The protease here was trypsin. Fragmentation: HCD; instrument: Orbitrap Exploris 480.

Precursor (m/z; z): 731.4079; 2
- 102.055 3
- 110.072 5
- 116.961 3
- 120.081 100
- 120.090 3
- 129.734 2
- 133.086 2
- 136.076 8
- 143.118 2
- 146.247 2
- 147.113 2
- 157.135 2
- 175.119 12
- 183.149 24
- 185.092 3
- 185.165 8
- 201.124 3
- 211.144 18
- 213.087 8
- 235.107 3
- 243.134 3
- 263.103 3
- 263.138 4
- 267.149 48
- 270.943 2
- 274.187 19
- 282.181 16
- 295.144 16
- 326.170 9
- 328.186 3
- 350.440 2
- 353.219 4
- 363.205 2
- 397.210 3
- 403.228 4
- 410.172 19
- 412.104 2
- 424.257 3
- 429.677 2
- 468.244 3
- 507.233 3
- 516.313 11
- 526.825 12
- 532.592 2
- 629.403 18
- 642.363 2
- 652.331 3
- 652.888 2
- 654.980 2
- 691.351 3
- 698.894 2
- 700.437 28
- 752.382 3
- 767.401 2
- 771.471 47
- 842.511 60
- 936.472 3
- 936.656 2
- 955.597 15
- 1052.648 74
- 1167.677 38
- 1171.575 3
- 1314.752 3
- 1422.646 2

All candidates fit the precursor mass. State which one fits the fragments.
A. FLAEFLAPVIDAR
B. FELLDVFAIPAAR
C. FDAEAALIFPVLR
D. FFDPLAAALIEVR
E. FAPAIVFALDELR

Answer: D (FFDPLAAALIEVR).

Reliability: near certain
Marked peaks: 102.055 (imm E), 120.081 (imm F), 175.119 (y1), 183.149 (internal PL-CO), 185.092 (internal DP-CO), 211.144 (internal PL), 213.087 (internal DP), 235.107 (internal FD-CO), 243.134 (internal IE), 263.103 (internal FD), 267.149 (a2), 274.187 (y2), 282.181 (internal PLA), 295.144 (b2), 326.170 (internal DPL), 353.219 (internal PLAA), 397.210 (internal DPLA), 403.228 (y3), 410.172 (b3), 424.257 (internal PLAAA), 516.313 (y4), 526.825 (y10(2+)), 629.403 (y5), 691.351 (b6), 700.437 (y6), 771.471 (y7), 842.511 (y8), 955.597 (y9), 1052.648 (y10), 1167.677 (y11), 1314.752 (y12)